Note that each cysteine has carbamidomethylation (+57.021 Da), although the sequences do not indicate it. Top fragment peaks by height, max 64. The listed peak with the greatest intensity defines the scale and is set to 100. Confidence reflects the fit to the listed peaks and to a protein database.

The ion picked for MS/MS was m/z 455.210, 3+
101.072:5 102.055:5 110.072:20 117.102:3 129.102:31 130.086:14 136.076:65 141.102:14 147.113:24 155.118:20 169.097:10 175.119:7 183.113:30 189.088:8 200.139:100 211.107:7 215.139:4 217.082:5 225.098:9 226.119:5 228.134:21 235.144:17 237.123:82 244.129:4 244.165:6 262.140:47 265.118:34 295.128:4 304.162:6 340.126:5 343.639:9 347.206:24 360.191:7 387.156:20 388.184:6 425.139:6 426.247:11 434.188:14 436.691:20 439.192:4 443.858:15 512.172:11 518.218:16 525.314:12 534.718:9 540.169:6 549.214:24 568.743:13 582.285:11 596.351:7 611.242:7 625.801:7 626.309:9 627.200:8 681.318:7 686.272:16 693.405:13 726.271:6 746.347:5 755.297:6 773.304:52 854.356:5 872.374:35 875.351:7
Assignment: NLTYVSHDGDDK 99%
Mods: none
Intensity explained: 69%
Bonds covered: 10 of 11
Protein match: Threonine--tRNA ligase 1, cytoplasmic (TARS1, P26639)
Taxon: Homo sapiens
Observed mass: 1362.608 Da
Annotated peaks: imm(H) = 110.072, y1-H2O = 129.102, y1-NH3 = 130.086, imm(Y) = 136.076, y1 = 147.113, y3++ = 189.088, a2 = 200.139, b2-NH3 = 211.107, int(LT) = 215.139, int(SH) = 225.098, b2 = 228.134, int(TY-CO) = 237.123, y2-H2O = 244.129, y2 = 262.140, int(TY) = 265.118, int(SHD) = 340.126, y6++ = 343.639, y7++ = 387.156, int(HDGD) = 425.139, y4 = 434.188, y8++ = 436.691, int(VSHD) = 439.192, y9++ = 518.218, y5 = 549.214, y10++ = 568.743, y6 = 686.272, y7-H2O = 755.297, y7 = 773.304, y8-H2O = 854.356, y8 = 872.374

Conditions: Sampled organism(s): Homo sapiens. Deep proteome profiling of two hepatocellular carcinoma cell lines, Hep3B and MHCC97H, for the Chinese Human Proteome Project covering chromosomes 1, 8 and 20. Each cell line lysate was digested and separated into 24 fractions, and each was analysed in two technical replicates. The sample: run type: fraction series; strain: Hep3B; material: cells; health: hepatocellular carcinoma; method: Q Exactive, data-dependent LC-MS/MS; fraction: fraction 17. Fragment ions were generated by HCD.